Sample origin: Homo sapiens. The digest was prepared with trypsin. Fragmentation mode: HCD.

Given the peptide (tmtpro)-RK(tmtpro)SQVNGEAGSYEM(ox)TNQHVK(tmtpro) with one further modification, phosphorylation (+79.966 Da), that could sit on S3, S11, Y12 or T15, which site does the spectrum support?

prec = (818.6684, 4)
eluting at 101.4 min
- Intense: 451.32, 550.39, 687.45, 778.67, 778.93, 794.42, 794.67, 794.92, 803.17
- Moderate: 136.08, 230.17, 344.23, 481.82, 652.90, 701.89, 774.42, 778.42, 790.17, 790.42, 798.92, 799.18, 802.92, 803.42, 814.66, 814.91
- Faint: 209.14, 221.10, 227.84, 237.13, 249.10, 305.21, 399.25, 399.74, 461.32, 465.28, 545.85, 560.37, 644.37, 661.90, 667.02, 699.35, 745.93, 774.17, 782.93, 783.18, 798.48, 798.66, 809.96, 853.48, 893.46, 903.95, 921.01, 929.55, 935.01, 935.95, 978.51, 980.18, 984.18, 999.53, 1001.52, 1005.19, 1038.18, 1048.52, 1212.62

Modified at S3: (tmtpro)-RK(tmtpro)S(ph)QVNGEAGSYEM(ox)TNQHVK(tmtpro). b5^2+ at 644.37, b8^2+ at 794.42 and y14^2+ at 935.95 can be explained by S3 but not by S11. A fit to b5^2+ at 644.37, b8^2+ at 794.42 and y14^2+ at 935.95 is obtained with S3 and not with Y12. Putting the modification on S3 matches b5^2+ at 644.37, b8^2+ at 794.42 and y14^2+ at 935.95; putting it on T15 does not.

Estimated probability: 90%
Identified fragments: 451.32 -> y1, 550.39 -> y2, 687.45 -> y3, 344.23 -> y3^2+, 929.55 -> y5, 465.28 -> y5^2+, 935.95 -> y14^2+, 461.32 -> b1, 644.37 -> b5^2+, 794.42 -> b8^2+, 798.48 -> y4-NH3, 399.74 -> y4-NH3^2+, 903.95 -> y14-CH4SO^2+, 481.82 -> b3-H3PO4^2+, 545.85 -> b4-H3PO4^2+, 893.46 -> b11-NH3^2+, 136.08 -> immonium Y, 305.21 -> whole tag, 794.92 -> b8^2+ iso1